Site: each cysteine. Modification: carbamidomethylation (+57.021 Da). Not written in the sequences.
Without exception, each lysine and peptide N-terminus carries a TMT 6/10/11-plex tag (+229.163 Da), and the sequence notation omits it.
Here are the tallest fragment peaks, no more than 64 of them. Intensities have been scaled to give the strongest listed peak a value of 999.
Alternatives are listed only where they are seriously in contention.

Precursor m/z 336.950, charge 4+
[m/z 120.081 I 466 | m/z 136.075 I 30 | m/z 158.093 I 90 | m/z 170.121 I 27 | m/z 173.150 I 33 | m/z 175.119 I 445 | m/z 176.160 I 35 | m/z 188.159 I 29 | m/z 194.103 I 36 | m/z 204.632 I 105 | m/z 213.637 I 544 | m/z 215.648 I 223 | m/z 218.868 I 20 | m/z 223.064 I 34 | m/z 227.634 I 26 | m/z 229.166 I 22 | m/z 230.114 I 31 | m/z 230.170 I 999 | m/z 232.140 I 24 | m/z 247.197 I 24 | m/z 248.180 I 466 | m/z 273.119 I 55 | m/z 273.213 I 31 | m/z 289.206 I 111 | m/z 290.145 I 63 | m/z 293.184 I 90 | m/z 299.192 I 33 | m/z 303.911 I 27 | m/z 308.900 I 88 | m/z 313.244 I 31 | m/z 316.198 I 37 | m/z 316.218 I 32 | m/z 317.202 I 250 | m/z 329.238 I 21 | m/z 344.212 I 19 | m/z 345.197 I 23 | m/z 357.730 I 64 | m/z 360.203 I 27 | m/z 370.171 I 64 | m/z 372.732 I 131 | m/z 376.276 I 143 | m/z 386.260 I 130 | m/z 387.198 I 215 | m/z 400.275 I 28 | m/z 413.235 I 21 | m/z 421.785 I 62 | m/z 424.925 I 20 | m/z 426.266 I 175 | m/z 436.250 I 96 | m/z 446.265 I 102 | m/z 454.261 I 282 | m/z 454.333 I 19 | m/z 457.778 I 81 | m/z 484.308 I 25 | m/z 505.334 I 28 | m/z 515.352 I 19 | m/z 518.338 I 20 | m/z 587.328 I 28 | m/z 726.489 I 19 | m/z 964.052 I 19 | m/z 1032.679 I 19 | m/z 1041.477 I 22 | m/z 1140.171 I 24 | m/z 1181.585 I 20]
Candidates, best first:
1. SHFKPDR, probability 99%
Formula: C55[13C]8H99N15[15N]2O15
Calculated monoisotopic mass: 1343.7716 Da
Explained intensity: 55%
Cleavages seen: 6 of 6
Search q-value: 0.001
Protein match: Secernin-3 (SCRN3, Q0VDG4)
Location: 339-345
Measured neutral mass: 1343.771 Da
Residues whose order the peaks leave open: none
Peak labels:
  175.119 y1
  290.145 y2
  387.198 y3
  194.103 y3 2+
  372.732 y4 2+
  446.265 y5 2+
  317.202 b1
  454.261 b2
  227.634 b2 2+
  158.093 y1-NH3
  273.119 y2-NH3
  370.171 y3-NH3
  436.250 b2-H2O
  289.206 a1
  426.266 a2
  120.081 F immonium
  230.170 whole tag

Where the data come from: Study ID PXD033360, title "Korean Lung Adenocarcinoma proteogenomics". Sample species: Homo sapiens. Recorded for this sample: material: lung tissue; clinical group: never-smoker lung adenocarcinoma without EGFR or ALK alteration; extract: tryptic peptides, high-pH reversed-phase fraction, global proteome; fraction: 9. Proteins were proteolysed with trypsin. Fragment spectra were generated by HCD and measured on Q Exactive.